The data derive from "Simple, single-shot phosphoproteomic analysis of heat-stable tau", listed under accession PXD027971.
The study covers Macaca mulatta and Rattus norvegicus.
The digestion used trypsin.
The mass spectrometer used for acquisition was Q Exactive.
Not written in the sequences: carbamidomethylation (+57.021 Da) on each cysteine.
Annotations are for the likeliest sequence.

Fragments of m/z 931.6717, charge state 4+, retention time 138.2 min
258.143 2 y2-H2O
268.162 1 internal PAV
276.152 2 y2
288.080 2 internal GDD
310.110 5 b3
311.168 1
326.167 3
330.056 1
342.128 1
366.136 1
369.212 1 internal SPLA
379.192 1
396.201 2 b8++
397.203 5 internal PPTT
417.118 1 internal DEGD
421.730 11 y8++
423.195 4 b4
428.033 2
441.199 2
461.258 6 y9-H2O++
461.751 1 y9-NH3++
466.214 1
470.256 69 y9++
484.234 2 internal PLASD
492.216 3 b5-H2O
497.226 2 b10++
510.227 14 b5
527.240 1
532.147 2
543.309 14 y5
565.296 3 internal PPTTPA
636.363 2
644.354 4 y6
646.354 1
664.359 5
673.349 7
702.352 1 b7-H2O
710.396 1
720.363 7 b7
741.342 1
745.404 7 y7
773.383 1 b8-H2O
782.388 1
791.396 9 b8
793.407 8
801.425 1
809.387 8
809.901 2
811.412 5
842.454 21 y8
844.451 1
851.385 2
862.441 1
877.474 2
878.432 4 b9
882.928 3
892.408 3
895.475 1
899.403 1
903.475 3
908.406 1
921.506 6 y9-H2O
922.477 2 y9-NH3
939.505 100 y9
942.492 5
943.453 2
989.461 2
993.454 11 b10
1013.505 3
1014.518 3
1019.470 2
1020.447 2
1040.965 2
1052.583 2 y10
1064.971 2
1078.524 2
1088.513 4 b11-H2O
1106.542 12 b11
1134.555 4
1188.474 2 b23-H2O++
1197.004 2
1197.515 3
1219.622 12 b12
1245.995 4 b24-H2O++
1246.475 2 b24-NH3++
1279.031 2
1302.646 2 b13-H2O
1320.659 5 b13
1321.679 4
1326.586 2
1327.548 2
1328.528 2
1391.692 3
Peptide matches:
1) GHDLSPLASDILTNTS(ph)GSMDEGDDYLPPTTPAVEK	35%
2) GHDLSPLASDILTNTSGS(ph)MDEGDDYLPPTTPAVEK	30%
3) GHDLSPLASDILTNT(ph)SGSMDEGDDYLPPTTPAVEK	20%
4) GHDLSPLASDILTNTSGSMDEGDDY(ph)LPPTTPAVEK	10%
Source protein: Microtubule-associated protein 2 (Map2, P15146) | Position in protein: 724-758 | Species: Rattus norvegicus | Neutral mass: 3722.658 Da